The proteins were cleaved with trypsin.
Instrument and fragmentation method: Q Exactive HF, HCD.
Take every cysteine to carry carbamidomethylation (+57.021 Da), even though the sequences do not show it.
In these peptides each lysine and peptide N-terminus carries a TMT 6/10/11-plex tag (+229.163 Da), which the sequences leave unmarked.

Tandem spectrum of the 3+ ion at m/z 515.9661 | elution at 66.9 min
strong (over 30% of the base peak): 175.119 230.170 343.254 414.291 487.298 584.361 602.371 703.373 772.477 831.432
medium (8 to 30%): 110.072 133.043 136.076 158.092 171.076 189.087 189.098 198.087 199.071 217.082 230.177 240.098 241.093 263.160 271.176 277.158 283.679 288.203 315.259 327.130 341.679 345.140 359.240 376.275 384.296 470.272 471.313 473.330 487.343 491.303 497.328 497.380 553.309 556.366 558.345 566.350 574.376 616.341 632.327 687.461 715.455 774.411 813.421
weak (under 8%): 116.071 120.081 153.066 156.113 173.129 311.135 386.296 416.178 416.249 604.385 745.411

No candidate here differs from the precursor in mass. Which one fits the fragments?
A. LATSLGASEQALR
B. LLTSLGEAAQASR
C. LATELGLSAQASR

Answer: A
Matched b and y ions: 13 for A, 2 for B and 3 for C.

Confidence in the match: 0.99
Ions assigned: 175.119 [y1+] | 288.203 [y2+] | 359.240 [y3+] | 487.298 [y4+] | 616.341 [y5+] | 703.373 [y6+] | 774.411 [y7+] | 831.432 [y8+] | 343.254 [b1+] | 414.291 [b2+] | 602.371 [b4+] | 715.455 [b5+] | 772.477 [b6+] | 158.092 [y1-NH3+] | 271.176 [y2-NH3+] | 470.272 [y4-NH3+] | 813.421 [y8-H2O+] | 497.328 [b3-H2O+] | 584.361 [b4-H2O+] | 315.259 [a1+] | 386.296 [a2+] | 487.343 [a3+] | 574.376 [a4+] | 687.461 [a5+] | 171.076 [internal-TS-H2O] | 189.087 [internal-TS] | 199.071 [internal-SE-H2O] | 217.082 [internal-SE] | 327.130 [internal-SEQ-H2O] | 345.140 [internal-SEQ] | 416.178 [internal-ASEQ] | 230.170 [tag ion]